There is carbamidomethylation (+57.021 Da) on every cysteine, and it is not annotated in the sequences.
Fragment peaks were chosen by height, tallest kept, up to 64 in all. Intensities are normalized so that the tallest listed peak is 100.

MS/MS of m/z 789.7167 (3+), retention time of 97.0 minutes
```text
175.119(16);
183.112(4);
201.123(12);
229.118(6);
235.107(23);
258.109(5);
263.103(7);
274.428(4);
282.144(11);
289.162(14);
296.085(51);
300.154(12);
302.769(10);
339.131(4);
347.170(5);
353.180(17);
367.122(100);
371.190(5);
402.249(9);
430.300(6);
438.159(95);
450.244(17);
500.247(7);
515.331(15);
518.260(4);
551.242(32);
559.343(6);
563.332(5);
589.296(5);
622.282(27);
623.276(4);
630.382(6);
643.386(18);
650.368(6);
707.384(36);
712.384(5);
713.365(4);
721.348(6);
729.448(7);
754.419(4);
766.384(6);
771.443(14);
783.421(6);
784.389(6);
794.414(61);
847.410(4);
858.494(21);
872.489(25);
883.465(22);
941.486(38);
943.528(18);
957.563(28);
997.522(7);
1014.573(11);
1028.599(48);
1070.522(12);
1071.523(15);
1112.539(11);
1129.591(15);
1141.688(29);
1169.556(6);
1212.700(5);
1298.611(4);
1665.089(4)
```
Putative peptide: DFVLHTAVNDGQEFSGSIFQR
Probability: 0.99
Modifications: none | Theoretical neutral mass: 2366.1291 Da | Mass error: -0.4 ppm | Share of listed intensity explained: 28% | Bond coverage: 15 of 20 | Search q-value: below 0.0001 | Observed mass: 2366.128 Da | Order taken from the database: D1-F2, V3-T6, F19-Q20
Explained peaks: y7 794.414, y8 941.486, y6 707.384, a2 235.107, b8 883.465, y3 450.244, y1 175.119, y9 M+1 1071.523, y9 1070.522, b10 1112.539, b2 263.103, b9 997.522, b11 1169.556, b7 784.389, b7-H2O 766.384, y5 650.368, y4 563.332, b6 713.365

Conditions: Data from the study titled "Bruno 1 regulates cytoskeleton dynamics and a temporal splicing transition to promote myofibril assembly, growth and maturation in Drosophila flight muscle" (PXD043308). Sample from Drosophila melanogaster. Experimental condition: material: flight muscle. Proteolytic enzyme: trypsin. Acquisition details: instrument Q Exactive HF, fragmentation HCD.